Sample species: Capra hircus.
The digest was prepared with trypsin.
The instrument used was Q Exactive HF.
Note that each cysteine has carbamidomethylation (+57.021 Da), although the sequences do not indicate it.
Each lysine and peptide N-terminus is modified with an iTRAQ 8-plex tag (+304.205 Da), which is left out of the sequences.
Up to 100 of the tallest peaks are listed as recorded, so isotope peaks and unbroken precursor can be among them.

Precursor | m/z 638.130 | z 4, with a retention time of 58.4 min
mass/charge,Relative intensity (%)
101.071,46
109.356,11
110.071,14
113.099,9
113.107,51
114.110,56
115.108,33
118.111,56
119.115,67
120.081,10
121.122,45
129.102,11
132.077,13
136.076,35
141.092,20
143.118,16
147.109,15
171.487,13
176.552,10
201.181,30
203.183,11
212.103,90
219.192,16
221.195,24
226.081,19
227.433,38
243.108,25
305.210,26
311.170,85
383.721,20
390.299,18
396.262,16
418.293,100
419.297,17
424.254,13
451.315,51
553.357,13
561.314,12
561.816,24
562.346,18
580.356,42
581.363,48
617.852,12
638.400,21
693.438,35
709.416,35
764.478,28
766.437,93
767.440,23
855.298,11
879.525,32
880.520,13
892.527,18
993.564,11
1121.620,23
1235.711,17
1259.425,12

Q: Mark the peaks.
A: 451.32 -> y1 +K, 580.36 -> y2 +E, 693.44 -> y3 +L, 764.48 -> y4 +A, 892.53 -> y5 +Q, 418.29 -> b1 +L, 581.36 -> b2 +Y, 709.42 -> b3 +Q, 766.44 -> b4 +G, 879.53 -> b5 +I, 993.56 -> b6 +N, 1121.62 -> b7 +Q, 562.35 -> y2-H2O, 390.30 -> a1, 553.36 -> a2, 212.10 -> internal PN, 243.11 -> internal NQ, 311.17 -> internal PNV, 424.25 -> internal LPNV, 101.07 -> Imm-Q, 136.08 -> Imm-Y, 305.21 -> intact tag, 113.11 -> reporter ion, 114.11 -> reporter ion, 115.11 -> reporter ion, 118.11 -> reporter ion, 119.12 -> reporter ion, 121.12 -> reporter ion, 419.30 -> b1 iso1, 767.44 -> b4 iso1

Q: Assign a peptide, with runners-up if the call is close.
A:
1) LYQGINQLPNVIQALEK 0.99

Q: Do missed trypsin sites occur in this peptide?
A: Zero.

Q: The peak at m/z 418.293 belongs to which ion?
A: The peak at m/z 418.293 is assigned to b1, which represents the first residue (L), charge 1+.